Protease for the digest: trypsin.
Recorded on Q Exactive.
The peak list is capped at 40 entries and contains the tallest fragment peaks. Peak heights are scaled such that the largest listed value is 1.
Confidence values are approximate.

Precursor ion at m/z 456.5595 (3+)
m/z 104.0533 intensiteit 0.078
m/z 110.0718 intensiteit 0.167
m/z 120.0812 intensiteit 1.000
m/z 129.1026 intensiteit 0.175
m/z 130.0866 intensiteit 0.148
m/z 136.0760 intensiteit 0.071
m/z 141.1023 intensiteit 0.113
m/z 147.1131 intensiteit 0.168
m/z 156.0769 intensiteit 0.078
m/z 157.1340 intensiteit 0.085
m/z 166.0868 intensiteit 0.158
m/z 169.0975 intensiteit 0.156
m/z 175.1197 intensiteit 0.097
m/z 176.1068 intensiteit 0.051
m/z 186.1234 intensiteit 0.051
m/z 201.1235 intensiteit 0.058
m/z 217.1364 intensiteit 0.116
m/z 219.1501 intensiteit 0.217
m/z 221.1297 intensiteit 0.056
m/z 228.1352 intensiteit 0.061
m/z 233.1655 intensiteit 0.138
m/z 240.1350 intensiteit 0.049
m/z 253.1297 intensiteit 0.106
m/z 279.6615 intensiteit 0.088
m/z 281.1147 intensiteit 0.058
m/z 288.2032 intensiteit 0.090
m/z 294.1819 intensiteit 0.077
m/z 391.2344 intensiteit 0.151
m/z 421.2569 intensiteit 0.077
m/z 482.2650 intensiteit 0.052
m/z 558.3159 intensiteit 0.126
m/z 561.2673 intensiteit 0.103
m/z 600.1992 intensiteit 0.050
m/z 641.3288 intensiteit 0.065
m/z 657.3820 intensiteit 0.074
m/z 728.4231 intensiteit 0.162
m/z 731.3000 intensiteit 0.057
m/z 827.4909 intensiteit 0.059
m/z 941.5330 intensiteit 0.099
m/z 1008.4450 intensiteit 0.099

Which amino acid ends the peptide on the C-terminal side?
K, lysine.

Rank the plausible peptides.
VFLDDHSYPFK, probability 99%

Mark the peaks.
{"immonium H": 110.0718, "immonium F": 120.0812, "y1-H2O": 129.1026, "y1-NH3": 130.0866, "immonium Y": 136.0760, "y1": 147.1131, "a2": 219.1501, "y2": 294.1819, "y3": 391.2344, "y9^2": 561.2673, "y5": 641.3288, "y8": 1008.4450}

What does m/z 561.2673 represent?
The peak at m/z 561.2673 belongs to y9^2, i.e. the last 9 residues (LDDHSYPFK), charge 2+.

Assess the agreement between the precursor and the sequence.
Calculation gives m/z 456.5592, hence an error of +0.7 ppm.

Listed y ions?
y1, y2, y3, y5, y8 and y9.